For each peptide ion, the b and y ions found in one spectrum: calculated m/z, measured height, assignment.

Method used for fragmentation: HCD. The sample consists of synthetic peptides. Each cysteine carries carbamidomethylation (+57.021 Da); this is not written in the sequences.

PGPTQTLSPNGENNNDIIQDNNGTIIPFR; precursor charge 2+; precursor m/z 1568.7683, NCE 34
[
175.119 41 y(1)
419.240 100 y(3)
481.241 16 b(5)
532.324 41 y(4)
645.408 21 y(5)
695.372 17 b(7)
782.404 29 b(8)
803.477 21 y(7)
1031.563 56 y(9)
1274.649 26 y(11)
1387.733 31 y(12)
]

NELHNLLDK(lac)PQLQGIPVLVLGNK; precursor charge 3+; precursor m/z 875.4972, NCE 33
[
147.113 3 y(1)
244.093 5 b(2)
261.156 4 y(2)
318.177 14 y(3)
357.177 3 b(3)
420.271 6 y(8) 2+
431.261 32 y(4)
494.236 11 b(4)
530.330 16 y(5)
575.299 6 b(9) 2+
608.279 15 b(5)
623.825 4 b(10) 2+
643.414 16 y(6)
687.854 5 b(11) 2+
721.363 26 b(6)
738.451 6 y(14) 2+
742.482 3 y(7)
744.396 5 b(12) 2+
808.426 1 b(13) 2+
834.447 22 b(7)
836.936 8 b(14) 2+
838.509 1 y(15) 2+
839.535 100 y(8)
893.478 1 b(15) 2+
949.474 38 b(8)
952.619 7 y(9)
1009.640 38 y(10)
1137.699 18 y(11)
1149.590 74 b(9)
1246.643 1 b(10)
1250.783 14 y(12)
1374.701 8 b(11)
1378.842 1 y(13)
1475.894 4 y(14)
1487.785 4 b(12)
1615.844 1 b(13)
1672.865 2 b(14)
1785.949 1 b(15)
]

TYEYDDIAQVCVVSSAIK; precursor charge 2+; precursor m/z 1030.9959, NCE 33
[
147.113 29 y(1)
260.197 16 y(2)
265.118 65 b(2)
331.234 4 y(3)
394.161 44 b(3)
418.266 12 y(4)
505.298 49 y(5)
604.366 31 y(6)
703.435 10 y(7)
787.278 8 b(6)
863.466 65 y(8)
962.534 29 y(9)
971.399 5 b(8)
1090.593 41 y(10)
1161.630 100 y(11)
1274.714 15 y(12)
1389.741 17 y(13)
1504.768 21 y(14)
1667.831 11 y(15)
1796.874 5 y(16)
]

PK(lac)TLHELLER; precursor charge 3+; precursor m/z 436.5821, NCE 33
[
175.119 73 y(1)
209.126 2 y(3) 2+
298.176 33 b(2)
304.162 22 y(2)
325.187 47 b(5) 2+
389.708 32 b(6) 2+
398.719 37 y(6) 2+
399.224 76 b(3)
417.246 55 y(3)
446.250 7 b(7) 2+
455.261 6 y(7) 2+
505.785 8 y(8) 2+
512.308 46 b(4)
530.330 89 y(4)
605.843 17 y(9) 2+
649.367 16 b(5)
659.372 100 y(5)
778.409 7 b(6)
796.431 31 y(6)
891.493 3 b(7)
909.515 15 y(7)
1010.563 8 y(8)
]

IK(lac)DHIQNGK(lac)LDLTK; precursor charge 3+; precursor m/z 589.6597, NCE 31
[
147.113 81 y(1)
248.160 48 y(2)
283.650 5 b(4) 2+
314.207 32 b(2)
340.192 9 b(5) 2+
361.245 46 y(3)
395.239 1 y(6) 2+
404.222 19 b(6) 2+
429.234 12 b(3)
476.271 36 y(4)
566.293 100 b(4)
589.356 47 y(5)
601.343 1 y(10) 2+
679.377 35 b(5)
789.472 8 y(6)
807.436 17 b(6)
810.933 6 b(13) 2+
827.444 2 y(13) 2+
846.493 41 y(7)
978.500 4 b(8)
]

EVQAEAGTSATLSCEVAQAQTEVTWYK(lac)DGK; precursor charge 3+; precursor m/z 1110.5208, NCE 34
[
147.113 80 y(1)
204.134 35 y(2)
229.118 38 b(2)
319.161 43 y(3)
357.177 100 b(3)
868.420 49 y(6)
969.468 34 y(7)
]

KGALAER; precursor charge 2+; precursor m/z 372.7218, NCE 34
[
175.119 62 y(1)
186.124 3 b(2)
257.161 1 b(3)
304.162 1 y(2)
375.199 2 y(3)
488.283 100 y(4)
570.325 1 b(6)
]

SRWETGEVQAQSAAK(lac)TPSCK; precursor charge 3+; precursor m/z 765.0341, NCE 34
[
147.113 9 y(1)
244.140 4 b(2)
423.691 9 b(7) 2+
430.220 3 b(3)
473.225 17 b(8) 2+
537.254 4 b(9) 2+
559.262 12 b(4)
572.773 10 b(10) 2+
660.310 8 b(5)
717.331 10 b(6)
846.374 100 b(7)
945.442 53 b(8)
1073.501 37 b(9)
1073.995 9 b(19) 2+
1144.538 27 b(10)
1272.597 5 b(11)
1359.629 3 b(12)
1501.703 7 b(14)
1576.764 5 y(14)
]

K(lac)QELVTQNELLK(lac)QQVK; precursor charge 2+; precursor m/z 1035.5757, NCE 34
[
147.113 16 y(1)
246.181 11 y(2)
329.182 100 b(2)
374.240 7 y(3)
458.225 98 b(3)
502.298 24 y(4)
571.309 45 b(4)
650.367 13 y(10) 2+
670.377 13 b(5)
702.414 45 y(5)
815.499 27 y(6)
899.483 8 b(7)
928.583 19 y(7)
1057.625 9 y(8)
1171.668 22 y(9)
1299.727 14 y(10)
1400.774 64 y(11)
1499.843 17 y(12)
1612.927 14 y(13)
1741.969 6 y(14)
]

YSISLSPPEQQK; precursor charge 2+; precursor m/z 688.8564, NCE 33
[
147.113 52 y(1)
251.103 26 b(2)
363.693 4 y(6) 2+
364.187 6 b(3)
403.230 4 y(3)
451.219 8 b(4)
629.325 18 y(5)
726.378 100 y(6)
813.410 37 y(7)
1013.526 13 y(9)
]

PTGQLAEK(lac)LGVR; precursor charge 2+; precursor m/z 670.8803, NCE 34
[
175.119 40 y(1)
199.108 28 b(2)
256.129 11 b(3)
274.187 3 y(2)
331.209 17 y(3)
384.188 38 b(4)
444.293 14 y(4)
497.272 10 b(5)
568.309 4 b(6)
644.409 24 y(5)
773.452 45 y(6)
844.489 100 y(7)
957.573 68 y(8)
1085.631 13 y(9)
1142.653 90 y(10)
1243.700 56 y(11)
]

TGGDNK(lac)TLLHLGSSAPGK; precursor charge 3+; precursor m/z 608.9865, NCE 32
[
147.113 97 y(1)
159.076 80 b(2)
204.134 14 y(2)
216.098 29 b(3)
301.187 100 y(3)
302.158 14 y(7) 2+
323.146 17 b(6) 2+
331.125 40 b(4)
372.224 6 y(4)
427.230 35 y(9) 2+
445.168 13 b(5)
540.314 9 y(11) 2+
546.288 28 y(6)
555.283 4 b(10) 2+
590.838 33 y(12) 2+
603.310 51 y(7)
645.284 10 b(6)
690.896 6 y(13) 2+
716.394 19 y(8)
746.332 3 b(7)
747.917 29 y(14) 2+
805.431 40 y(15) 2+
833.942 9 y(16) 2+
853.453 17 y(9)
859.416 18 b(8)
966.537 13 y(10)
972.500 5 b(9)
1079.621 2 y(11)
1180.668 13 y(12)
1222.643 2 b(11)
1366.696 3 b(13)
]

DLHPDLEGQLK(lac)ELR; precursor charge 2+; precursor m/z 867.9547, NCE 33
[
175.119 9 y(1)
229.118 2 b(2)
288.203 5 y(2)
366.177 42 b(3)
417.246 1 y(3)
463.230 1 b(4)
578.257 3 b(5)
617.362 2 y(4)
685.370 4 y(11) 2+
691.341 1 b(6)
730.446 3 y(5)
753.899 8 y(12) 2+
810.441 1 y(13) 2+
820.384 1 b(7)
858.504 1 y(6)
915.526 13 y(7)
1005.464 1 b(9)
1044.568 9 y(8)
1118.548 1 b(10)
1157.652 16 y(9)
1272.679 9 y(10)
1318.664 1 b(11)
1369.732 100 y(11)
1447.706 1 b(12)
1506.791 1 y(12)
]

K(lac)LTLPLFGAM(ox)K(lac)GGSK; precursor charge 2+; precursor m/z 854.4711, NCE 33
[
147.113 10 y(1)
314.207 54 b(2)
348.188 10 y(4)
415.255 96 b(3)
528.339 7 b(4)
548.304 12 y(5)
590.805 15 y(11) 2+
695.339 9 y(6)
766.376 6 y(7)
823.398 21 y(8)
970.466 21 y(9)
1083.550 6 y(10)
1180.603 100 y(11)
1293.687 10 y(12)
1394.735 20 y(13)
]